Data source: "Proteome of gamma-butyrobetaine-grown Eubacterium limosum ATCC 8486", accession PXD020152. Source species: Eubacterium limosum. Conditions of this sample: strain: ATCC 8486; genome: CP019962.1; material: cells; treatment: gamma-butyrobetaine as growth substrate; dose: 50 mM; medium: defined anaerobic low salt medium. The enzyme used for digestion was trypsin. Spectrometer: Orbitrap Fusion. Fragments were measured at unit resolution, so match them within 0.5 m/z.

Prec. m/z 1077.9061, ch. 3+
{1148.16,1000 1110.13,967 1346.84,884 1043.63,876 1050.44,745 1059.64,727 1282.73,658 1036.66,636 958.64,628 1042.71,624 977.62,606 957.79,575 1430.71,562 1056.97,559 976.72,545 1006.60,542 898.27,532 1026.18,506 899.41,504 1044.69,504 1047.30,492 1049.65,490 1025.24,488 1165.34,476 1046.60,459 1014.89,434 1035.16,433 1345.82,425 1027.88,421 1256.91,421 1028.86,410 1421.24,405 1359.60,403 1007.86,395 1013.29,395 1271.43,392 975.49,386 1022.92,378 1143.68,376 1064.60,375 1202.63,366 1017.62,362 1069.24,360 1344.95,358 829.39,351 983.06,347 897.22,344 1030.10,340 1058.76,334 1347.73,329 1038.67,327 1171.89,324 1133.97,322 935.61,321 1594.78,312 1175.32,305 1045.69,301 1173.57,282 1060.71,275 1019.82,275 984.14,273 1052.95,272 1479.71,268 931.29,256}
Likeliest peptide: no peptide assigned